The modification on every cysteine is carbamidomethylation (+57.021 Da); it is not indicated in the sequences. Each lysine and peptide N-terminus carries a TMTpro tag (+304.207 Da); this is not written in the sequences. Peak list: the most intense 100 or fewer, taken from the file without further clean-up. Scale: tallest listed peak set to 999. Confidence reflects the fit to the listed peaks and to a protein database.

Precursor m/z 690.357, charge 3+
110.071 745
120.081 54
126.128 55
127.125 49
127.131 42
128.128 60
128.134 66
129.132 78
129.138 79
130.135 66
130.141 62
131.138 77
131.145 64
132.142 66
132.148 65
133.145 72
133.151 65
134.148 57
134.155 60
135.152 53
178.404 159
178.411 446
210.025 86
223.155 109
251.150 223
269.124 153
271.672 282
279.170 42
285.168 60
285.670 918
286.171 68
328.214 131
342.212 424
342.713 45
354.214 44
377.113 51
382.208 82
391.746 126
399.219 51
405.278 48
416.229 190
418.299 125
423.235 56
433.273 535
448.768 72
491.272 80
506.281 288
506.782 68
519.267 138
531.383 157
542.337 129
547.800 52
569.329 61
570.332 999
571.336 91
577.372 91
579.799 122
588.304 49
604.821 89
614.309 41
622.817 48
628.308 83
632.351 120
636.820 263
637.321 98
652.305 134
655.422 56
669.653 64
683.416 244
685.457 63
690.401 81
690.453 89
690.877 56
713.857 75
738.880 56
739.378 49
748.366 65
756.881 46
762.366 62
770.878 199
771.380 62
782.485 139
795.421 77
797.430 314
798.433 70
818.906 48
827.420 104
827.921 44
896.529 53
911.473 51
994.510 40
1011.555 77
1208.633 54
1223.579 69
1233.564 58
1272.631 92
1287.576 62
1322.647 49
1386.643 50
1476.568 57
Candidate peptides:
#1 QHIVNDM(ox)NPGNLHLF (confidence 99%)
PTMs: oxidation on M7 | From protein: Protein NDRG1 (NDRG1, Q92597) | Protein positions: 213-227 | Organism: Homo sapiens | Measured neutral mass: 2068.049 Da | Order not shown by the fragments: P9-G10, L14-F15
Ion assignments: {"110.071": "imm. H", "120.081": "imm. F", "126.128": "reporter", "127.125": "reporter", "127.131": "reporter", "128.128": "reporter", "128.134": "reporter", "129.132": "reporter", "129.138": "reporter", "130.135": "reporter", "130.141": "reporter", "131.138": "reporter", "131.145": "reporter", "132.142": "reporter", "132.148": "reporter", "133.145": "reporter", "133.151": "reporter", "134.148": "reporter", "134.155": "reporter", "135.152": "reporter", "223.155": "internal HI-CO", "251.150": "internal HI", "269.124": "internal NPG", "279.170": "y(2)", "285.670": "b(2) 2+", "286.171": "b(2) 2+ isotope", "342.212": "b(3) 2+", "342.713": "b(3) 2+ isotope", "377.113": "internal NDM(ox)", "382.208": "internal PGNL", "391.746": "b(4) 2+", "399.219": "y(7) 2+", "405.278": "a(1)", "416.229": "y(3)", "433.273": "b(1)", "448.768": "b(5) 2+", "506.281": "b(6) 2+", "506.782": "b(6) 2+ isotope", "519.267": "internal PGNLH", "542.337": "a(2)", "570.332": "b(2)", "571.336": "b(2) isotope", "579.799": "b(7) 2+", "628.308": "b(8)-NH3 2+", "632.351": "internal PGNLHL", "636.820": "b(8) 2+", "637.321": "b(8) 2+ isotope", "655.422": "a(3)", "683.416": "b(3)", "713.857": "b(10) 2+", "762.366": "b(11)-NH3 2+", "770.878": "b(11) 2+", "771.380": "b(11) 2+ isotope", "782.485": "b(4)", "797.430": "y(7)", "798.433": "y(7) isotope", "818.906": "y(14) 2+", "827.420": "b(12) 2+", "827.921": "b(12) 2+ isotope", "896.529": "b(5)", "911.473": "y(8)", "994.510": "y(9)-CH4SO", "1011.555": "b(6)", "1208.633": "b(8)-CH4SO", "1223.579": "y(11)-CH4SO", "1272.631": "b(8)", "1287.576": "y(11)", "1322.647": "y(12)-CH4SO", "1386.643": "y(12)"}

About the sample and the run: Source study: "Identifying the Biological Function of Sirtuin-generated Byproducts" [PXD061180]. The sample analysed here came from Homo sapiens. The sample: strain: HCT116; material: cell lysate; extract: soluble fraction after 48-58 °C heat gradient; multiplexed treatments: water control, O-acetyl-ADP-ribose, ADP-ribose, nicotinamide, NAD, AMP (1 mM each). Enzyme: trypsin. Fragment spectra were generated by HCD and measured on Orbitrap Fusion Lumos.